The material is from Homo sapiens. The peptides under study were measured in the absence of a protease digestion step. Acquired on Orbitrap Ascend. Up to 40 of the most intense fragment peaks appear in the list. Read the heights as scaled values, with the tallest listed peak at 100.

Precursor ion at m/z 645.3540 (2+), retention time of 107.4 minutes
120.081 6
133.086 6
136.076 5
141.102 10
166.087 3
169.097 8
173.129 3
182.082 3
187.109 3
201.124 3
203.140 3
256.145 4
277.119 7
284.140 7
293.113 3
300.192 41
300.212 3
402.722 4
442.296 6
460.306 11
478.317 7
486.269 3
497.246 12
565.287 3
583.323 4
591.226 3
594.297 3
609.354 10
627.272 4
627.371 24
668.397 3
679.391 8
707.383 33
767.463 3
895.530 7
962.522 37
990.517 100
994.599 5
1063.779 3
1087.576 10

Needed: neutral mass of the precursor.
The expression (m/z − 1.00728) × 2 evaluates to 1288.693 Da.

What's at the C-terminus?
The residue is leucine or isoleucine (L/I).

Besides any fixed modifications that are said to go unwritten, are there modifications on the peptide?
None to report.

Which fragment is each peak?
PA-28 internal = 141.102; PA internal = 169.097; y2 = 203.140; PW-28 internal = 256.145; PW internal = 284.140; y3 = 300.192; b7^2+ = 402.722; y4 = 486.269; b4 = 497.246; y5 = 583.323; b5 = 594.297; a6 = 679.391; b6 = 707.383; a8 = 962.522; b8 = 990.517; b9 = 1087.576

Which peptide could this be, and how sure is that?
RPQDPLPWPAL
Conf.: near certain

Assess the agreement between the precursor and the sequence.
+0.5 ppm, based on a calculated m/z of 645.3537.